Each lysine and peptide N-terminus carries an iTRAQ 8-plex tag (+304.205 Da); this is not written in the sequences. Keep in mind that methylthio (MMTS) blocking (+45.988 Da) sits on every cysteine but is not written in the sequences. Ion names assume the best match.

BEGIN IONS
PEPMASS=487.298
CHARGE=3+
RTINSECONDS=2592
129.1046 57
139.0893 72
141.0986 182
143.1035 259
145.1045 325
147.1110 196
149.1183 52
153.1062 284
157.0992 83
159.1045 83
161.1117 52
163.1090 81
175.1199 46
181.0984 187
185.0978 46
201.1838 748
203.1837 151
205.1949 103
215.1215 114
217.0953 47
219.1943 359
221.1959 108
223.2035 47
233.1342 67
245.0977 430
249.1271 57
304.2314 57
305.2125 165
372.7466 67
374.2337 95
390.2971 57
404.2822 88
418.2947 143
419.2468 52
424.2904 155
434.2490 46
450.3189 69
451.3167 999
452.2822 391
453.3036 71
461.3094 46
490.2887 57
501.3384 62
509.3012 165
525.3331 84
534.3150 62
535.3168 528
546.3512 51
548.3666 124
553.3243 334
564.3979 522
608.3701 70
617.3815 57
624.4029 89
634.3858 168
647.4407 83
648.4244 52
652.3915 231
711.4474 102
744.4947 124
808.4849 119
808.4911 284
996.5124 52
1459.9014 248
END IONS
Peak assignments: 305.2125 (intact tag); 424.2904 (a(1)); 451.3167 (y(1)); 452.2822 (b(1)); 525.3331 (a(2)); 535.3168 (b(2)-18); 553.3243 (b(2)); 564.3979 (y(2)); 624.4029 (a(3)); 634.3858 (b(3)-18); 647.4407 (y(3)-64); 652.3915 (b(3)); 711.4474 (y(3)); 744.4947 (y(4)-64); 808.4911 (y(4))
Shortlist:
#1 FTVPM[Oxidation]LK (very strong)
Chemical formula: C54[13C]14H114N14[15N]2O16S; Calculated mass: 1458.8730 Da; Bond coverage: 6 of 6; Protein match: X-ray repair cross-complementing protein 6 (XRCC6, P12956); Protein positions: 576-582; Species: Homo sapiens

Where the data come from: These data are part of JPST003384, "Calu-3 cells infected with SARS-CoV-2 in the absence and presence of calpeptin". The sample under study is from Homo sapiens. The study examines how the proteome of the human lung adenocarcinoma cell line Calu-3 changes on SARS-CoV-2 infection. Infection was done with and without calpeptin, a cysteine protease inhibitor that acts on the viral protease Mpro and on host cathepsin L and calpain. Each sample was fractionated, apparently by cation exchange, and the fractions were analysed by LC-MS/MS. Cleaved with trypsin. Analysis was carried out on TripleTOF 5600.